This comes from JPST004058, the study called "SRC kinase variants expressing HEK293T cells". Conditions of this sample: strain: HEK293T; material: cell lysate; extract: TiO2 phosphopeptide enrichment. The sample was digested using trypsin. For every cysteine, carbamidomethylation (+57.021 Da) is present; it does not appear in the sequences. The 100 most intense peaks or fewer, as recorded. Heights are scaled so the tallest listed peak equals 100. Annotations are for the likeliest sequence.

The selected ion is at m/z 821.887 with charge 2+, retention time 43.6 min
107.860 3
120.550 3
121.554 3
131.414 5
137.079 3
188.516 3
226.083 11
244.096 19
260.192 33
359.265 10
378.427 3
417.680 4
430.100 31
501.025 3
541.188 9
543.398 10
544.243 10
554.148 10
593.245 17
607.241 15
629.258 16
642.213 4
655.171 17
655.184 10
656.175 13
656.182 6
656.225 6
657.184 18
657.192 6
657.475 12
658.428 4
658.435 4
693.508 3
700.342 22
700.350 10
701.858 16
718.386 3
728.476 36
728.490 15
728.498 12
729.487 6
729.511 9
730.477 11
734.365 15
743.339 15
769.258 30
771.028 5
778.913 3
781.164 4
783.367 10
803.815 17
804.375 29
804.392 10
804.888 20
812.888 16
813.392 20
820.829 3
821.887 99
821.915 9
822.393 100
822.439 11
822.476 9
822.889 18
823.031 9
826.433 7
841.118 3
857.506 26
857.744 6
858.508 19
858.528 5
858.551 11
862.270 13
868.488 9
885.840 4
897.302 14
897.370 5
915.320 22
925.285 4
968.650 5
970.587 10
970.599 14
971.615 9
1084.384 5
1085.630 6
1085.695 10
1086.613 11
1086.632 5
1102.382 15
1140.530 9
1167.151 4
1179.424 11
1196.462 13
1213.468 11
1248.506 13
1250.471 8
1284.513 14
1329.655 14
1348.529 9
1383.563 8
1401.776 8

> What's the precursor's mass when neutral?
1641.759 Da, obtained as 2 × (m/z − 1.00728).

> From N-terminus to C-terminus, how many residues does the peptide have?
14 residues in total.

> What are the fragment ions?
226.083 is b2-H2O, 244.096 is b2, 260.192 is y2, 359.265 is y3, 430.100 is int(AY(+79.97)D), 655.171 is b5-H2O, 656.175 is b5-H2O+i, 700.350 is y12^2, 728.476 is y7, 769.258 is b6-NH3, 812.888 is parent-H2O^2, 813.392 is parent-NH3^2, 821.887 is parent^2, 822.393 is parent^2+i, 822.889 is parent^2+2i, 857.506 is y8, 858.508 is y8+i, 897.302 is b7-H2O, 915.320 is b7, 970.587 is y9, 1085.630 is y10, 1086.632 is y10+i, 1196.462 is b10-NH3, 1213.468 is b10, 1284.513 is b11, 1383.563 is b12

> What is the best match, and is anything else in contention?
ENAY(+79.97)DLEANLAVLK
How sure: 99%
Competing matches: none found

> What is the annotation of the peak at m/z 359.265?
mz=359.265; ion=y3; description=the last 3 residues (VLK), charge 1+

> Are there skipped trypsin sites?
Zero.